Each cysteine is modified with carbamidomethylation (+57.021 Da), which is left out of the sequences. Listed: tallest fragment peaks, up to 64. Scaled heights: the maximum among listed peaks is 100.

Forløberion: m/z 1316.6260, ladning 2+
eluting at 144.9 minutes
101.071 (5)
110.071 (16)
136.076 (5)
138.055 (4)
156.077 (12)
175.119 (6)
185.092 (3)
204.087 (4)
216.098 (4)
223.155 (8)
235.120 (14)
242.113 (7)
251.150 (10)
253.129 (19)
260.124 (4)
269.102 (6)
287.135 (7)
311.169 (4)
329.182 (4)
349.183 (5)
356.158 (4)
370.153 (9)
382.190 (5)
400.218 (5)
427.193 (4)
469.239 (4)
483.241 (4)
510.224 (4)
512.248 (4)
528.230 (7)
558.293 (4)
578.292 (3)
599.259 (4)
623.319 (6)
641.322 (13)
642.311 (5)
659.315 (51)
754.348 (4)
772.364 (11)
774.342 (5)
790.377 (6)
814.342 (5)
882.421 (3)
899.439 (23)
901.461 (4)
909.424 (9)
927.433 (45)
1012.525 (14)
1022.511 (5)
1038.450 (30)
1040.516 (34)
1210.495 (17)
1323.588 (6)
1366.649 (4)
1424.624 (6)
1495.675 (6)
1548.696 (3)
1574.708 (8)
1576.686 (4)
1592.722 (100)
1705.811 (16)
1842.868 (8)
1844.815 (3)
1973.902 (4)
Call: ISQASATMHLPATIGDYTDFYSSR (0.99)
Formula: C115H174N30O39S; Share of listed intensity explained: 81%; Backbone bonds with an ion: 16 of 23; Protein match: Fumarylacetoacetase (FAH, P16930); Position in protein: 108-131; Precursor neutral mass: 2631.237 Da
What each peak is: y1 (175.119), y3 (349.183), y4 (512.248), y5 (659.315), y6 (774.342), y8 (1038.450), y10 (1210.495), y11 (1323.588), y12 (1424.624), y13 (1495.675), y14 (1592.722), y15 (1705.811), y16 (1842.868), b3 (329.182), b4 (400.218), b6 (558.293), b8 (790.377), b9 (927.433), b10 (1040.516), y14-H2O (1574.708), b3-H2O (311.169), b5-H2O (469.239), b7-H2O (641.322), b7-NH3 (642.311), b8-H2O (772.364), b9-H2O (909.424), b10-H2O (1022.511), a9 (899.439), a10 (1012.525), SQ internal (216.098), HL-CO internal (223.155), SAT-H2O internal (242.113), HL internal (251.150), SAT internal (260.124), SQA internal (287.135), TMH internal (370.153), MHL internal (382.190), TMHL internal (483.241), imm Q (101.071), imm H (110.071), imm Y (136.076)

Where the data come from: The analysed material came from Homo sapiens. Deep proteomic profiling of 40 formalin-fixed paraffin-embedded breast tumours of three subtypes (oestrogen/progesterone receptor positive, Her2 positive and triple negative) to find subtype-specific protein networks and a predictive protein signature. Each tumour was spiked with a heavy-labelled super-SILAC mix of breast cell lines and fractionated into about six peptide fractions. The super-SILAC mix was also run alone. The sample: material: breast tumour tissue (FFPE) spiked with super-SILAC mix. Fragmentation was done with HCD.